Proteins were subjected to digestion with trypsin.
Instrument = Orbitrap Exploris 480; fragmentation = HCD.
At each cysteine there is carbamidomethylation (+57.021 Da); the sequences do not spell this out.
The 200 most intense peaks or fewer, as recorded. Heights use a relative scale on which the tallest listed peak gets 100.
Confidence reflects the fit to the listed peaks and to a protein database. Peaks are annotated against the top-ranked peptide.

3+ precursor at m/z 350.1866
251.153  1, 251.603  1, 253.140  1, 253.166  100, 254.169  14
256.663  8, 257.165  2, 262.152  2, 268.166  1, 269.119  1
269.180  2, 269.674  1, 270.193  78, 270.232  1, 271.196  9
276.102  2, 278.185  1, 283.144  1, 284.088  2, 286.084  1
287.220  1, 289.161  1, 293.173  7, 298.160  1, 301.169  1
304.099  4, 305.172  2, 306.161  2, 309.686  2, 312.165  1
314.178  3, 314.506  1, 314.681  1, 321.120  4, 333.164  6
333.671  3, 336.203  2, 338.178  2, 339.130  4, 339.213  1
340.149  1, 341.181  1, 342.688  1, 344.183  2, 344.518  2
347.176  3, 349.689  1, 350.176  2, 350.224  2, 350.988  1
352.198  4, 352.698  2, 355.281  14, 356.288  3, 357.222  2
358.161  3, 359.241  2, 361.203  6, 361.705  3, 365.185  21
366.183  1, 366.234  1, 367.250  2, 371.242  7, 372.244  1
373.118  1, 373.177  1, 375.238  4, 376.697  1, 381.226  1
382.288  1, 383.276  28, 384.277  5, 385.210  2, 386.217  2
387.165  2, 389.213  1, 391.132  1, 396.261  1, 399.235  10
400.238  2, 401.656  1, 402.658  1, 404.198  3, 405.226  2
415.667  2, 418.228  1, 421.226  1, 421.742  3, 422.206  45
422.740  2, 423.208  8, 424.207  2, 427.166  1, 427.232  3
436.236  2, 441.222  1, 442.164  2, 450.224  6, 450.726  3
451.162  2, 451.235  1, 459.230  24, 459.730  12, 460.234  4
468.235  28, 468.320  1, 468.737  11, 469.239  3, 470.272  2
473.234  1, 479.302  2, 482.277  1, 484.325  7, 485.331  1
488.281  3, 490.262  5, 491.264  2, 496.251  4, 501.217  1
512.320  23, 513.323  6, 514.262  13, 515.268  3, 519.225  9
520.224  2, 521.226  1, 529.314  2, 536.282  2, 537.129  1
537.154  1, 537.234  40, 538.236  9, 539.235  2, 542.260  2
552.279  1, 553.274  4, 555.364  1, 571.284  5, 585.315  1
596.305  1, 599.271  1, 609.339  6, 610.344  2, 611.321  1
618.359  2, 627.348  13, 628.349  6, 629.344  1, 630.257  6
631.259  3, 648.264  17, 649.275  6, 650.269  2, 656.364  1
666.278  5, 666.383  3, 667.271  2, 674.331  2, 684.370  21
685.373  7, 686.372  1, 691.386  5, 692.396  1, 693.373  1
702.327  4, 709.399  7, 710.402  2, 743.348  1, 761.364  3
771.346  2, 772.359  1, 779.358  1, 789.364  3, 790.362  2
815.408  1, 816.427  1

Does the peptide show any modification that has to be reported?
None.

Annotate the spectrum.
{"365.185": "y3 +MSK", "422.206": "y4 +G", "537.234": "y5 +D", "269.119": "y5^2+", "666.278": "y6 +E", "779.358": "y7 +I", "468.235": "y8^2+ +R", "270.193": "b2 +LR", "383.276": "b3 +I", "512.320": "b4 +E", "256.663": "b4^2+", "627.348": "b5 +D", "314.178": "b5^2+", "684.370": "b6 +G", "342.688": "b6^2+", "815.408": "b7 +M", "347.176": "y3-18", "404.198": "y4-18", "519.225": "y5-18", "648.264": "y6-18", "459.230": "y8-18^2+", "253.166": "b2-17", "609.339": "b5-18", "305.172": "b5-18^2+", "355.281": "a3", "484.325": "a4", "344.183": "parent-18^3+", "276.102": "internal-GMS", "304.099": "internal-DGM", "340.149": "internal-IED-18", "358.161": "internal-IED", "381.226": "internal-RIE-18", "399.235": "internal-RIE", "514.262": "internal-RIED", "254.169": "b2-17 13C", "257.165": "b4^2+ 13C", "271.196": "b2 13C", "314.681": "b5^2+ 13C", "344.518": "parent-18^3+ 13C", "356.288": "a3 13C", "384.277": "b3 13C", "400.238": "internal-RIE 13C", "423.208": "y4 13C", "459.730": "y8-18^2+ 13C", "460.234": "y8-18^2+ 13C2", "468.737": "y8^2+ 13C", "469.239": "y8^2+ 13C2", "485.331": "a4 13C", "513.323": "b4 13C", "515.268": "internal-RIED 13C", "520.224": "y5-18 13C", "521.226": "y5-18 13C2", "538.236": "y5 13C", "539.235": "y5 13C2", "610.344": "b5-18 13C", "628.349": "b5 13C", "685.373": "b6 13C", "686.372": "b6 13C2"}

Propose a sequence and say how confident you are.
LRIEDGMSK
Certainty: 99%

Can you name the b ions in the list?
b2, b3, b4, b5, b6 and b7.

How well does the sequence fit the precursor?
Calculation gives m/z 350.1867, hence an error of -0.3 ppm.